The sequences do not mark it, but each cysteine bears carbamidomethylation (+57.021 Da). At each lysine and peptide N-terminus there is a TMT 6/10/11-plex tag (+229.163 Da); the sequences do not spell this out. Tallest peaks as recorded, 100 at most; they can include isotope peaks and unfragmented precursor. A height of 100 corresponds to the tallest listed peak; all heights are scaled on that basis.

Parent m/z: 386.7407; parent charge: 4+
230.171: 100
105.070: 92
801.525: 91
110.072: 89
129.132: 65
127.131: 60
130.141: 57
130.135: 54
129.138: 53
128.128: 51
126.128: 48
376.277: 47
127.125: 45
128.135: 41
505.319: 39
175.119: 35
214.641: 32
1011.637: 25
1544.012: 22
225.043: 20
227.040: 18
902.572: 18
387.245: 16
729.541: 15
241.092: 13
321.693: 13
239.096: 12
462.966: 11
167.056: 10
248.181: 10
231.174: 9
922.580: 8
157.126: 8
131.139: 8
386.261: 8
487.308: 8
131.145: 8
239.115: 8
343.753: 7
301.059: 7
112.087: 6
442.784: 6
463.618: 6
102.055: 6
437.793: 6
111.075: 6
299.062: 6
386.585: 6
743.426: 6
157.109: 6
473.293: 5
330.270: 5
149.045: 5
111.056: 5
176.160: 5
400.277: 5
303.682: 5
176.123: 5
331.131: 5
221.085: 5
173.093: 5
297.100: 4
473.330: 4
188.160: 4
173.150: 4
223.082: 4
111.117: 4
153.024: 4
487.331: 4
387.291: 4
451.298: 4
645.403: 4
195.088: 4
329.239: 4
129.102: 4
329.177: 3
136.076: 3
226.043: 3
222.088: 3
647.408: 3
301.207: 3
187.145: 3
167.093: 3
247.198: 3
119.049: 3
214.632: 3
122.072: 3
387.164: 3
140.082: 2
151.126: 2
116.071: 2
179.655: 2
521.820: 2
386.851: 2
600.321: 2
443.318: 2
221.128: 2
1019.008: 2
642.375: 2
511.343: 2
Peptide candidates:
#1 VKDTHEK (secure)
Chemical formula: C60[13C]12H121N14[15N]3O19 | Theoretical neutral mass: 1542.9338 Da | Precursor error: -0.1 ppm | Backbone bonds with an ion: 6 of 6 | From protein: Protein SON (SON, P18583) | Protein positions: 1796-1802
Explained peaks: E immonium at 102.055, H immonium at 110.072, H immonium M+1 at 111.075, reporter ion at 126.128, reporter ion at 127.125, reporter ion at 127.131, reporter ion at 128.128, reporter ion at 128.135, reporter ion at 129.132, reporter ion at 129.138, reporter ion at 130.135, reporter ion at 130.141, reporter ion at 131.139, reporter ion at 131.145, intact tag at 230.171, intact tag M+1 at 231.174, y3 2+ at 321.693, b1 at 329.239, b2 2+ at 343.753, y1 at 376.277, b4-H2O 2+ at 442.784, y2-H2O at 487.308, y2 at 505.319, y3 at 642.375, y4 at 743.426, b3 at 801.525, b4 at 902.572

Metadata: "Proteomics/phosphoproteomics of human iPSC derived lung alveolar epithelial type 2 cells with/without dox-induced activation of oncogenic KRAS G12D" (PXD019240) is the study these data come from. Organism: Homo sapiens. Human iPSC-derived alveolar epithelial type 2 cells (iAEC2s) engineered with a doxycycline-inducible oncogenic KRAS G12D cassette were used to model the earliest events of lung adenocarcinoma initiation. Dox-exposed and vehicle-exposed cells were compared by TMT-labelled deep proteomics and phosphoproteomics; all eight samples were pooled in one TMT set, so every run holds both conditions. Recorded for this sample: strain: iPSC line with NKX2-1 GFP and SFTPC tdTomato reporters; material: iPSC-derived alveolar epithelial type 2 cells; genotype: doxycycline-inducible KRAS G12D in AAVS1; extract: whole proteome; tmt mix: doxycycline vs vehicle. Proteins were digested with trypsin. Spectra were acquired on Q Exactive HF-X. The software merged each recognised isotope cluster into one peak at charge 1.